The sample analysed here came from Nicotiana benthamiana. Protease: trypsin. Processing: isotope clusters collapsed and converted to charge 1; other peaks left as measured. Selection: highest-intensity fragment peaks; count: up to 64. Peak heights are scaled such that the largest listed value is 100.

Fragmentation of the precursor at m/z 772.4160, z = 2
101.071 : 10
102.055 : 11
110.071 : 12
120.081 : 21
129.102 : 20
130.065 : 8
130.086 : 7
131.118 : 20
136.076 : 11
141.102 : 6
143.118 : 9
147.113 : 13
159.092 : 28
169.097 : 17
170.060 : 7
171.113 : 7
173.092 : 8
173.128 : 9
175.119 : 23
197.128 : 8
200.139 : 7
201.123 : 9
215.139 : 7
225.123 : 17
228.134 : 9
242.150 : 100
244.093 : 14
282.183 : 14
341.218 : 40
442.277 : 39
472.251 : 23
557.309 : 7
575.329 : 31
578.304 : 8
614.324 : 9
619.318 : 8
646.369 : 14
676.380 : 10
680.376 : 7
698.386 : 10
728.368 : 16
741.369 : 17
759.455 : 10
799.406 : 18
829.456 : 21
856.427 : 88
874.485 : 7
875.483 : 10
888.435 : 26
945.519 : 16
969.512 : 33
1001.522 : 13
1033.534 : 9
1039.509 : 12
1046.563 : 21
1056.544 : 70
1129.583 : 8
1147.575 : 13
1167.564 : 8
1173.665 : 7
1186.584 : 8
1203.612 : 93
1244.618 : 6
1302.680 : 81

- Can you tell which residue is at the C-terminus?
  R, arginine.

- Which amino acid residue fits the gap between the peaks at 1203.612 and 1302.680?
  Here the gap is 99.068, a match for valine (V) with its residue mass of 99.068.

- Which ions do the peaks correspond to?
  242.150 (b(2)), 1203.612 (y(12)), 856.427 (y(9)), 1302.680 (y(13)), 1056.544 (y(11)), 341.218 (b(3)), 442.277 (y(4)), 969.512 (y(10)), 175.119 (y(1)), 120.081 (immonium F), 799.406 (y(8)), 225.123 (b(2)-NH3), 728.368 (y(7)), 1039.509 (y(11)-NH3), 101.071 (immonium Q), 173.128 (int(SL-CO)), 143.118 (int(LG-CO)), 228.134 (int(QV)), 614.324 (y(6)), 201.123 (int(SL)), 1186.584 (y(12)-NH3), 557.309 (y(5)), 171.113 (int(LG)), 200.139 (int(QV-CO))

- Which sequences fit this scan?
  IQVFSLGANGDGPLR
Probability: 99%

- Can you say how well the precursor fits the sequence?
  The mass error is +1.3 ppm, as the calculated m/z is 772.4150.

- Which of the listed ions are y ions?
  y1, y4, y5, y6, y7, y8, y9, y10, y11, y12 and y13.

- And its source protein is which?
  Nuclear pore complex protein Nup155 (LOC104249584, A0A1U7Z059, Nicotiana sylvestris), residues 276 to 290 (not unique: other genes encoding it, 5).

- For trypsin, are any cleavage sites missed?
  It has none.